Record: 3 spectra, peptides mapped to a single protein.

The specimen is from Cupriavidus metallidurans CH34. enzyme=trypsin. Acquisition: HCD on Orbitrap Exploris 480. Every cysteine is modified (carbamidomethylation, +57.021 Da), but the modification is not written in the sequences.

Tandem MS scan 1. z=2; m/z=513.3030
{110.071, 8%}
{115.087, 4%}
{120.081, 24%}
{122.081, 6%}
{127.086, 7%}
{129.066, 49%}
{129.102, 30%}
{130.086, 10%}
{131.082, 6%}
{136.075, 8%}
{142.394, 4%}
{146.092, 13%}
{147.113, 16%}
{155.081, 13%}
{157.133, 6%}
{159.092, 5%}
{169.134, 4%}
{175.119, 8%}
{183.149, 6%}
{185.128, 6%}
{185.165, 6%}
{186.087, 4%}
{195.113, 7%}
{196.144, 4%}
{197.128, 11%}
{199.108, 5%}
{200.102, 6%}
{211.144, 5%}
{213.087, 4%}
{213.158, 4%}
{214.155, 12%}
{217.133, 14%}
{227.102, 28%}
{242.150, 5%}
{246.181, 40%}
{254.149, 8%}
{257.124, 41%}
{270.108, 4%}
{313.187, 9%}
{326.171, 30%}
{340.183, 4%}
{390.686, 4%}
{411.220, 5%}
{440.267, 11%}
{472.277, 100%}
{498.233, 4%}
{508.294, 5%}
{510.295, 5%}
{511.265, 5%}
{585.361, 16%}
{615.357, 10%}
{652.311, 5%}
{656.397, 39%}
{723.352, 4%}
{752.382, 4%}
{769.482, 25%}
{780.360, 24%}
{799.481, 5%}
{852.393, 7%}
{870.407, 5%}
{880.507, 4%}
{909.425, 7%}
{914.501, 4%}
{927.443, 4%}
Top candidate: GAQIALPEVK [0.99]
Fragment ions: 129.066 is b(2) | 129.102 is y(1)-18 | 130.086 is y(1)-17 | 147.113 is y(1) | 157.133 is internal-IA-28 | 183.149 is internal-LP-28 | 185.128 is internal-IA | 199.108 is internal-PE-28 | 200.102 is internal-AQ | 211.144 is internal-LP | 214.155 is internal-QI-28 | 227.102 is internal-PE | 242.150 is internal-QI | 246.181 is y(2) | 257.124 is b(3) | 313.187 is internal-AQI | 326.171 is internal-PEV | 440.267 is y(8)-18^2 | 472.277 is y(4) | 585.361 is y(5) | 656.397 is y(6) | 769.482 is y(7) | 880.507 is y(8)-17

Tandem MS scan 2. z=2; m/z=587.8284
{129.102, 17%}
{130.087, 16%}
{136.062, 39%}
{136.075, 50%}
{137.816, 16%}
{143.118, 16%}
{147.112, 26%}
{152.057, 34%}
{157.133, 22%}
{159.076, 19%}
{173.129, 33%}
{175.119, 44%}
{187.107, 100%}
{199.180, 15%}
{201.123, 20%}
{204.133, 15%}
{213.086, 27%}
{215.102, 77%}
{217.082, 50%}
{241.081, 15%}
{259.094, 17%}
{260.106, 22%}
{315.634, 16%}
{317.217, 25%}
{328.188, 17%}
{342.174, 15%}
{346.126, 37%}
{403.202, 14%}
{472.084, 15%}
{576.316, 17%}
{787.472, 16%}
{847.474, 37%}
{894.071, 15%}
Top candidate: DVLATVMQIGK [0.99]
Fragment ions: 129.102 is y(1)-18 | 130.087 is y(1)-17 | 147.112 is y(1) | 187.107 is a(2) | 204.133 is y(2) | 215.102 is b(2) | 317.217 is y(3) | 328.188 is b(3) | 403.202 is internal-ATVM | 576.316 is y(5) | 847.474 is y(8)

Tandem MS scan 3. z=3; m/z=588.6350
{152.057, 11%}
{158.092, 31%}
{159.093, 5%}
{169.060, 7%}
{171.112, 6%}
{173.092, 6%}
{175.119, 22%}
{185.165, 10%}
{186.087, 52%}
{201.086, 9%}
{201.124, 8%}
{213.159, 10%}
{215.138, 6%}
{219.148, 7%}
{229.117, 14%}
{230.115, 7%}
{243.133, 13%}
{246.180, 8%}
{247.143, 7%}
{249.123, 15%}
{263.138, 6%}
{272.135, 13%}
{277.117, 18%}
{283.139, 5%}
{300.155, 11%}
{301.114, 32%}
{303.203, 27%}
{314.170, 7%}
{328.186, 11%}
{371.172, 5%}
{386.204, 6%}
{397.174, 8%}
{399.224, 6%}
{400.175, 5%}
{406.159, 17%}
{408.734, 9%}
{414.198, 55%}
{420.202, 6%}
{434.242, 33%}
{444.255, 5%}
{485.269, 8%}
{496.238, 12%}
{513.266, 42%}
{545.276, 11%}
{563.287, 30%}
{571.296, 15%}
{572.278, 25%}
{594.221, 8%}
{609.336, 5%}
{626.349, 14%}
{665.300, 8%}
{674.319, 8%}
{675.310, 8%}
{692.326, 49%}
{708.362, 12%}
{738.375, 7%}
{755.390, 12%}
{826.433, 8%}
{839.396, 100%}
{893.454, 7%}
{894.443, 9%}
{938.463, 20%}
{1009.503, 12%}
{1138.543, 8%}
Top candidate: NADLVIEAVFEEMGVK [0.99]
Fragment ions: 158.092 is a(2) | 169.060 is b(2)-17 | 171.112 is internal-AV | 173.092 is internal-EA-28 | 185.165 is internal-LV-28 | 186.087 is b(2) | 201.086 is internal-EA | 201.124 is internal-DL-28 | 213.159 is internal-LV | 215.138 is internal-IE-28 | 219.148 is internal-VF-28 | 229.117 is internal-DL | 243.133 is internal-IE | 246.180 is y(2) | 247.143 is internal-VF | 249.123 is internal-FE-28 | 277.117 is internal-FE | 300.155 is internal-ADL | 301.114 is b(3) | 303.203 is y(3) | 314.170 is internal-IEA | 328.186 is internal-DLV | 386.204 is a(4) | 397.174 is b(4)-17 | 399.224 is internal-ADLV | 406.159 is internal-FEE | 414.198 is b(4) | 420.202 is y(7)^2 | 434.242 is y(4) | 485.269 is a(5) | 496.238 is b(5)-17 | 513.266 is b(5) | 545.276 is y(5)-18 | 563.287 is y(5) | 626.349 is b(6) | 674.319 is y(6)-18 | 692.326 is y(6) | 755.390 is b(7) | 826.433 is b(8) | 839.396 is y(7) | 938.463 is y(8) | 1009.503 is y(9) | 1138.543 is y(10)

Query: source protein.
Fused 3-hydroxybutyryl-CoA epimerase and delta(3)-cis-delta(2)-trans-enoyl-CoA isomerase and enoyl-CoA hydratase 3-hydroxyacyl-CoA dehydrogenase (fadB, Q1LM92).

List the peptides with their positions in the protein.
GAQIALPEVK (118-127), NADLVIEAVFEEMGVK (371-386), DVLATVMQIGK (451-461).

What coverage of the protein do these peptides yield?
37 of the 693 residues, or 5%.